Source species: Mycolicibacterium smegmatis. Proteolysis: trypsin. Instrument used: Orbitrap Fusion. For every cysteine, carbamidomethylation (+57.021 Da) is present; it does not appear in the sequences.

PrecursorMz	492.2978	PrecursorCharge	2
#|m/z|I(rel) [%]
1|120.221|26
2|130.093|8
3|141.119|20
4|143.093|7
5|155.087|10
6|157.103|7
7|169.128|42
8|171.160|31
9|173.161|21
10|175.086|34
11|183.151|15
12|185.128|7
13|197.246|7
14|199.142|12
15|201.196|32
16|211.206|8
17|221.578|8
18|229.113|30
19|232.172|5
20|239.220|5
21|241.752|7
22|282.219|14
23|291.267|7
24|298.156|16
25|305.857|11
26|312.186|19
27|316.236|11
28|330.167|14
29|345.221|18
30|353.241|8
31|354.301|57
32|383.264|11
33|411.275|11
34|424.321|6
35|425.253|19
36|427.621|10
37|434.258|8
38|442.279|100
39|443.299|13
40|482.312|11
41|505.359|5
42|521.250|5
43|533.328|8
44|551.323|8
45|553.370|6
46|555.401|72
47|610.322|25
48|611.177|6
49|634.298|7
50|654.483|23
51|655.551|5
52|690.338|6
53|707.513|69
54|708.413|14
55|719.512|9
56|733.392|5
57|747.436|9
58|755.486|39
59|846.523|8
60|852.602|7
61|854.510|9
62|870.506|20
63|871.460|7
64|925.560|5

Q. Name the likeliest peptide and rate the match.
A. LDTVLPVAR
Estimated confidence: very high, 99%

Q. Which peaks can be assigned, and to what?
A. y4 at 442.279, y7 at 755.486, b2 at 229.113, y8 at 870.506, y4-17 at 425.253, y3 at 345.221, b3 at 330.167

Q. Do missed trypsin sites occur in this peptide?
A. There are none.

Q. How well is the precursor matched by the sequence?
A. Against the calculated m/z of 492.2978, the error is -0.1 ppm.

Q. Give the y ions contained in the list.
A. y3, y4, y7 and y8.

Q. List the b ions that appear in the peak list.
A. b2 and b3.